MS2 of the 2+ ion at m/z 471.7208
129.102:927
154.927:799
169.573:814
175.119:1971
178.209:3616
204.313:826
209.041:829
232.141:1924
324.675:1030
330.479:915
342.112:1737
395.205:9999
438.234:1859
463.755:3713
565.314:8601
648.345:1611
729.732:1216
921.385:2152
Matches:
#1 ETM(+15.99)GIYGR 98%
Formula: C39H63N11O14S; Error: -0.7 ppm; Neutral mass: 941.427 Da
Annotated peaks: y(3) (395.205), y(5) (565.314), y(1) (175.119), y(2) (232.141), y(6)-CH4SO (648.345)

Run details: Species in the dataset: Spodoptera frugiperda and Trichoplusia ni. Digestion: trypsin. Peaks come from MaxQuant's processed lists, in which most multiply charged fragments are given as 1+.